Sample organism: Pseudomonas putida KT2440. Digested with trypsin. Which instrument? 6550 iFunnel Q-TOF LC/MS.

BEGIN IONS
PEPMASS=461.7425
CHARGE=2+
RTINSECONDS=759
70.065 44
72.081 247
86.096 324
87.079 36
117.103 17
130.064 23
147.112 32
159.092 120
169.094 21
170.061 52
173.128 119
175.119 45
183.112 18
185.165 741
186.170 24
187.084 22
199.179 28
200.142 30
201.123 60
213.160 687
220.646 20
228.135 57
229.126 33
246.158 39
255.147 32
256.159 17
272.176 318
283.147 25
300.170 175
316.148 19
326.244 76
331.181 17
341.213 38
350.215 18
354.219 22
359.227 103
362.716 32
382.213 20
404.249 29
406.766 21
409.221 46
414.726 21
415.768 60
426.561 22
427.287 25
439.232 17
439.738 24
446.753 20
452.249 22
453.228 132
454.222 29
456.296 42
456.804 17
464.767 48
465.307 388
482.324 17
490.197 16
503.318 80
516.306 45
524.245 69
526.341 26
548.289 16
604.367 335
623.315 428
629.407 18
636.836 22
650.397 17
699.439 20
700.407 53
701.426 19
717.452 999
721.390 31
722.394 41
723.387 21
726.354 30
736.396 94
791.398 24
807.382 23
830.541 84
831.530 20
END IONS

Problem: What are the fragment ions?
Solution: 175.119 (y1); 246.158 (y2); 409.221 (y3); 524.245 (y4); 623.315 (y5); 736.396 (y6); 300.170 (b2); 229.126 (y2-NH3); 272.176 (a2); 453.228 (p-NH3++); 72.081 (V immonium); 86.096 (L/I immonium); 159.092 (W immonium)

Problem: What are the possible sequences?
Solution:
- WLVDYAR, probability 0.90

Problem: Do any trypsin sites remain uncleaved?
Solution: None present.

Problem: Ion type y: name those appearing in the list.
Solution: y1, y2, y3, y4, y5 and y6.